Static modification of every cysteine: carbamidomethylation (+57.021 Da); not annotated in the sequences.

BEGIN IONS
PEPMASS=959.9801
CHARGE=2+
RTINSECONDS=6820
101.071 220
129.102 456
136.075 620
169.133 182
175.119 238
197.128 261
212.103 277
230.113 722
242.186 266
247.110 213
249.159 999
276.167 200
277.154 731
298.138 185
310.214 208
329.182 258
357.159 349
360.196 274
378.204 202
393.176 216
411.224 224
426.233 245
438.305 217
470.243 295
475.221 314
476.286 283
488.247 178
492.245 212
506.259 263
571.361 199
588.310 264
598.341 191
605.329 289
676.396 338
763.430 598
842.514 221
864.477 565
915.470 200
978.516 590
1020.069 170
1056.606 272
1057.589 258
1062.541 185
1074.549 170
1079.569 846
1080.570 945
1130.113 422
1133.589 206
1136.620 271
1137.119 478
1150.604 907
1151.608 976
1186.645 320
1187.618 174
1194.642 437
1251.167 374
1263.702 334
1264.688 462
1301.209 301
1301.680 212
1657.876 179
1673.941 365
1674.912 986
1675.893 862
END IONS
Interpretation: M(ox)VLDIAGQASALATQGQSAA
Confidence: probable, 90%
Measured neutral mass: 1917.946 Da
Peak assignments: 230.113 y3-H2O | 475.221 b4 | 360.196 b3 | 588.310 b5 | 411.224 b4-CH4SO | 101.071 Q immonium | 247.110 b2 | 915.470 b9

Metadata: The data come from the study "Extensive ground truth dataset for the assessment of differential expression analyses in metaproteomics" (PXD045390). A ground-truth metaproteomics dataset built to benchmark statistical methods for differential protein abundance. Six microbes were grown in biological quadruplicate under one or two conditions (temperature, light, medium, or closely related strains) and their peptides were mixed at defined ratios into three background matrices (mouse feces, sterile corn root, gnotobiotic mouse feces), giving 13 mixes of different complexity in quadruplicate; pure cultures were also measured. The peptides result from digestion with trypsin. Spectra from Orbitrap Exploris 480, fragmentation method HCD.